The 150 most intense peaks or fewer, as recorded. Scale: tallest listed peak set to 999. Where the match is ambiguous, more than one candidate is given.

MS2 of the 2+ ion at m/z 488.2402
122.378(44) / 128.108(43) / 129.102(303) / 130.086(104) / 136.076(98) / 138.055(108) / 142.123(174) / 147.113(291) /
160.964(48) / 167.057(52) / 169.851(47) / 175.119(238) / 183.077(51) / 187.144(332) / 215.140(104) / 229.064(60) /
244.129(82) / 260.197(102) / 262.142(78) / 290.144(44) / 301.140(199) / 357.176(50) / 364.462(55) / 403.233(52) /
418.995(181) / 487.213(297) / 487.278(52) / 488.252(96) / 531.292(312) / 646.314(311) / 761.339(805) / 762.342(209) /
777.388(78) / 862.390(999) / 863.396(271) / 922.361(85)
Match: ITDDQIDR, probability 0.99
Chemical formula: C39H66N12O17; Precursor mass error: -1.1 ppm; Matched intensity: 58%; Backbone bonds with an ion: 7 of 7; Protein's organism: Clostridioides difficile; Residues whose order the peaks leave open: none
Peak annotations: y1 175.119 | y2 290.144 | y3 403.233 | y4 531.292 | y5 646.314 | y6 761.339 | y7 862.390 | b2 215.140 | a2 187.144 | internal-DQI 357.176 | y6 isotope 762.342 | y7 isotope 863.396

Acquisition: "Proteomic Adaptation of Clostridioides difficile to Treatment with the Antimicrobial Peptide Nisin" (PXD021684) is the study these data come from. Taxonomy: Clostridioides difficile 630. Conditions of this sample: strain: 630Δerm; genotype: wild type; material: cells; medium: brain heart infusion; treatment: none (control, before nisin); time: 0 min; extract: membrane fraction; method: Q Exactive, top10 DDA. Cleaved with trypsin. Tandem mass spectra were obtained by HCD.